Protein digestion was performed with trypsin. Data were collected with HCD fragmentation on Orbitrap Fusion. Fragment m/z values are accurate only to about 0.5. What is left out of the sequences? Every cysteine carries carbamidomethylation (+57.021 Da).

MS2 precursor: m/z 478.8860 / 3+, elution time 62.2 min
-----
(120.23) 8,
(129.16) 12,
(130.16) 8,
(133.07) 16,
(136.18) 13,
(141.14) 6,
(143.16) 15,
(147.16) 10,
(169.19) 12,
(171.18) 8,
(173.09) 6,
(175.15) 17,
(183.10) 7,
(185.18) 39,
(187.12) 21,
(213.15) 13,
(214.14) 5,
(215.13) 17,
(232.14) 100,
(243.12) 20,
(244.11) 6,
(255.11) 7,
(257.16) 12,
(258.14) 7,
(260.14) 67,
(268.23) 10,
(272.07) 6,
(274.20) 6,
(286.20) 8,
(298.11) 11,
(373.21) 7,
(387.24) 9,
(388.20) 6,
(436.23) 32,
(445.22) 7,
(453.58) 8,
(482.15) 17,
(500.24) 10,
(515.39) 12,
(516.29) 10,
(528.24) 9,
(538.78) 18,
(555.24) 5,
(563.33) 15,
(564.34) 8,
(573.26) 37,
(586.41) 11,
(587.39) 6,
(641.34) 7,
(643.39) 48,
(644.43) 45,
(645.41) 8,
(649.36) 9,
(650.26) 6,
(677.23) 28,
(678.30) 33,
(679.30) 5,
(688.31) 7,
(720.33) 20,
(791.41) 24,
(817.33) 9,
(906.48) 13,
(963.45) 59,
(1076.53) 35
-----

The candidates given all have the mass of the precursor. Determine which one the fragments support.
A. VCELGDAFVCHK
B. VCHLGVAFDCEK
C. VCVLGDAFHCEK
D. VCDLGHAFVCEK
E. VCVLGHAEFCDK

Candidate C.

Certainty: 0.99
Peak labels:
232.14 a2
260.14 b2
963.45 y8
573.26 y4
1076.53 y9
436.23 y3
791.41 y6
720.33 y5
538.78 y9^2
482.15 y8^2
906.48 y7
129.16 y1-H2O
147.16 y1
500.24 b9^2
120.23 imm(F)
453.58 y7^2
555.24 y4-H2O